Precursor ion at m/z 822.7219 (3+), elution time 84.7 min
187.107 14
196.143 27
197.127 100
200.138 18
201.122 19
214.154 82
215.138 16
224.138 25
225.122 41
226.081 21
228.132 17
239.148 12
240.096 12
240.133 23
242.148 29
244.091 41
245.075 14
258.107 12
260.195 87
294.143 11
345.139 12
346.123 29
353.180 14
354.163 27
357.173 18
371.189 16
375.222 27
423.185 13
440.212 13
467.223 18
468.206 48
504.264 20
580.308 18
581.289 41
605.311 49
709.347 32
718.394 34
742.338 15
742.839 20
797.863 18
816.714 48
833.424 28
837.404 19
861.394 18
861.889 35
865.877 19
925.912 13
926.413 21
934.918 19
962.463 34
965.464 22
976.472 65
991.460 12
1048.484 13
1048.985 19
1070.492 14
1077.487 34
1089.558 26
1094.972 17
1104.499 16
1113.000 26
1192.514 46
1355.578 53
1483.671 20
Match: QLENLEQQKYDDEDITEDIK
Estimated confidence: very high
Alternatives: none
Elemental formula: C104H164N26O43
Share of listed intensity explained: 85%
Bond coverage: 15 of 19
From protein: V-type proton ATPase subunit H (ATP6V1H, A0A671V9R1)
Location: 307-326
Organism: Sparus aurata
Stretches of unproven order: Q1-L2, E6-Q8, I19-K20
Fragment matches: 260.195 y2 | 375.222 y3 | 504.264 y4 | 605.311 y5 | 718.394 y6 | 833.424 y7 | 962.463 y8 | 1077.487 y9 | 1192.514 y10 | 1355.578 y11 | 1483.671 y12 | 742.338 y12 2+ | 934.918 y15 2+ | 991.460 y16 2+ | 1048.484 y17 2+ | 1113.000 y18 2+ | 242.148 b2 | 371.189 b3 | 861.394 y14-H2O 2+ | 861.889 y14-NH3 2+ | 925.912 y15-H2O 2+ | 926.413 y15-NH3 2+ | 1104.499 y18-NH3 2+ | 224.138 b2-H2O | 225.122 b2-NH3 | 353.180 b3-H2O | 354.163 b3-NH3 | 467.223 b4-H2O | 468.206 b4-NH3 | 580.308 b5-H2O | 581.289 b5-NH3 | 709.347 b6-H2O | 837.404 b7-H2O | 965.464 b8-H2O | 865.877 b14-H2O 2+ | 1094.972 b18-H2O 2+ | 214.154 a2 | 816.714 prec-H2O 3+ | 197.127 IT-H2O internal | 200.138 NL-CO internal | 215.138 IT internal | 226.081 EN-H2O internal | 228.132 NL internal | 240.096 EQ-H2O internal | 244.091 EN internal | 245.075 DE internal | 258.107 EQ internal | 346.123 TED internal | 357.173 LEN internal | 742.839 y12 2+ iso1 | 1048.985 y17 2+ iso1

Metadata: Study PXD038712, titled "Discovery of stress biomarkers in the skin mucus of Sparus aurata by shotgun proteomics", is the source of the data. Derived from Sparus aurata. Sample conditions: material: skin mucus; treatment: hypoxia. Digest: trypsin. Source instrument: Q Exactive.